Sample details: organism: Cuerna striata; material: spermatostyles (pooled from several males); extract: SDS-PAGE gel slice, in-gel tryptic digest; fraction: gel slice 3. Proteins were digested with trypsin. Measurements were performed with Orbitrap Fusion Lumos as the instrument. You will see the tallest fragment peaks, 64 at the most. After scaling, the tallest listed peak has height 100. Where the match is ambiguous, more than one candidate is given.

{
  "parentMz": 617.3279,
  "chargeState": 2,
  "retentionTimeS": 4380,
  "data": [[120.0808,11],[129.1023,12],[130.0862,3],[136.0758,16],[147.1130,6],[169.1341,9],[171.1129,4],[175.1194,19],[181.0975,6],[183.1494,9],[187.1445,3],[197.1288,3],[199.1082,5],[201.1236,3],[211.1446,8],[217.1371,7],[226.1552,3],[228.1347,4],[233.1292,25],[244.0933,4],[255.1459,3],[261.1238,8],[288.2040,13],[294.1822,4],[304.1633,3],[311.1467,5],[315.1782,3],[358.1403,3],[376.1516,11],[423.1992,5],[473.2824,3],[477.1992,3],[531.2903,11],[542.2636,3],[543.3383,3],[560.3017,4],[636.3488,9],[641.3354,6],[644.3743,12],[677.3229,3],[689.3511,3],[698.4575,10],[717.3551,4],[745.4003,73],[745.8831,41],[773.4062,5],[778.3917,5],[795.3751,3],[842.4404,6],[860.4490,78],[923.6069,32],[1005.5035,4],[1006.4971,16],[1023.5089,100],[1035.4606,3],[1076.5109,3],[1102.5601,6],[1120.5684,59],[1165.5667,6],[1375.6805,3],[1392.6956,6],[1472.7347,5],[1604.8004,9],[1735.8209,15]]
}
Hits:
* LPYDTLNEIR (confidence 99%)
Calculated monoisotopic mass: 1232.6401 Da; Error: +0.9 ppm; Explained intensity: 52%; Bonds covered: 7 of 9; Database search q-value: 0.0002; From protein: Molybdopterin oxidoreductase domain-containing protein (g.22928, A0A1B6G8P4)
Assignments: [(1023.5089, "y8"), (860.4490, "y7"), (1120.5684, "y9"), (233.1292, "int. PY-28"), (175.1194, "y1"), (136.0758, "immonium Y"), (288.2040, "y2"), (644.3743, "y5"), (531.2903, "y4"), (376.1516, "int. PYD"), (183.1494, "a2"), (261.1238, "int. PY"), (211.1446, "b2"), (842.4404, "y7-18"), (1102.5601, "y9-18"), (1005.5035, "y8-18"), (228.1347, "int. LN"), (244.0933, "int. NE"), (477.1992, "int. PYDT")]